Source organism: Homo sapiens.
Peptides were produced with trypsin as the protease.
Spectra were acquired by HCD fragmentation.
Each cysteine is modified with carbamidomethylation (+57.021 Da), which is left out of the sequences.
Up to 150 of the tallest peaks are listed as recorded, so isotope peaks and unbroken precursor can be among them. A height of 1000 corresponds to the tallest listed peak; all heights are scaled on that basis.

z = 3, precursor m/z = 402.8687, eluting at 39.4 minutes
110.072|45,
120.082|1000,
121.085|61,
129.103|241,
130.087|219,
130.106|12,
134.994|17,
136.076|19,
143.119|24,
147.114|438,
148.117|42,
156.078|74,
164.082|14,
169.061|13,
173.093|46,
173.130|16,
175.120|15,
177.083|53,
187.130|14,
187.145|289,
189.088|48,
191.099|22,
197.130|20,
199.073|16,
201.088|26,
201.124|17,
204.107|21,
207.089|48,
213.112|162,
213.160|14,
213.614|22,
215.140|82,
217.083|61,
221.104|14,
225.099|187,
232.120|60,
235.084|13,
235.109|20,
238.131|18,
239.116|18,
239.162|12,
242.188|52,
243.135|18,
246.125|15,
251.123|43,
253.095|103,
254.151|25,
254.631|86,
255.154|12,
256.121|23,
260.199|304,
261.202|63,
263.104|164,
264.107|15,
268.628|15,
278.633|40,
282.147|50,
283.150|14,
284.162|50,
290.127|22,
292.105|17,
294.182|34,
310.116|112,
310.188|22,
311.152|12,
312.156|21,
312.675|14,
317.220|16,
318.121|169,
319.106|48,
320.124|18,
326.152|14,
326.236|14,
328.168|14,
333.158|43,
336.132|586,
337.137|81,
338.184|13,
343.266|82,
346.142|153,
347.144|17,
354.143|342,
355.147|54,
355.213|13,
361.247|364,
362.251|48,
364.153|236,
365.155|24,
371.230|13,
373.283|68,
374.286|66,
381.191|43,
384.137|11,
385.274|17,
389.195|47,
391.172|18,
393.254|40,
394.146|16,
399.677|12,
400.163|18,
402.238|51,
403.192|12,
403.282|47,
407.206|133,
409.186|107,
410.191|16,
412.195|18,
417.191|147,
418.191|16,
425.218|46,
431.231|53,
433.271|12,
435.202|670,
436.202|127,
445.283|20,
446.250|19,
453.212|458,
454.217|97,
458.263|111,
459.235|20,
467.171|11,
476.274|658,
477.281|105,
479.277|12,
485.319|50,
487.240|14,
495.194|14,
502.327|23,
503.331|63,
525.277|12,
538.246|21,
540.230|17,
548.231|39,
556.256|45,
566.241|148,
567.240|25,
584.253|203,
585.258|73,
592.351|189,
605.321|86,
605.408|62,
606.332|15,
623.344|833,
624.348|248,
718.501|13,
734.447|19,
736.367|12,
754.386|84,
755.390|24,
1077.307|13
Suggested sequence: N[Deamidated]HTVMFDTLK, 0.99
Calculated monoisotopic mass: 1205.5751 Da; Precursor mass error: +7.6 ppm; Bonds covered: 8 of 9; Protein: Myotubularin-related protein 12 (MTMR12, Q9C0I1); Residues: 200-209; Taxon: Homo sapiens; Observed mass: 1205.584 Da; Order taken from the database: N1-H2
Ion assignments: 120.082 = Imm-F, 623.344 = y5, 435.202 = b4-H2O, 476.274 = y4, 336.132 = b3-H2O, 453.212 = b4, 147.114 = y1, 361.247 = y3, 354.143 = b3, 260.199 = y2, 187.145 = internal TL-CO, 624.348 = y5 isotope, 129.103 = y1-H2O, 364.153 = internal FDT, 130.087 = y1-NH3, 584.253 = b5, 225.099 = a2, 263.104 = internal FD, 346.142 = internal FDT-H2O, 566.241 = b5-H2O, 436.202 = b4-H2O isotope, 458.263 = y4-H2O, 477.281 = y4 isotope, 253.095 = b2, 454.217 = b4 isotope, 754.386 = y6, 215.140 = internal TL, 337.137 = b3-H2O isotope, 585.258 = b5 isotope, 261.202 = y2 isotope, 217.083 = internal DT, 121.085 = Imm-F isotope, 355.147 = b3 isotope, 242.188 = y2-H2O, 189.088 = internal DT-CO, 362.251 = y3 isotope, 425.218 = a4, 110.072 = Imm-H, 556.256 = a5, 148.117 = y1 isotope, 567.240 = b5-H2O isotope, 755.390 = y6 isotope, 365.155 = internal FDT isotope, 235.109 = internal FD-CO, 197.130 = internal TL-H2O, 239.116 = internal HT, 201.124 = internal TV, 347.144 = internal FDT-H2O isotope, 394.146 = internal MFD, 199.073 = internal DT-H2O, 173.130 = internal TV-CO, 264.107 = internal FD isotope, 221.104 = internal HT-H2O, 495.194 = internal MFDT, 235.084 = b2-H2O, 338.184 = internal HTV, 169.061 = b3-NH3++, 130.106 = y1-H2O isotope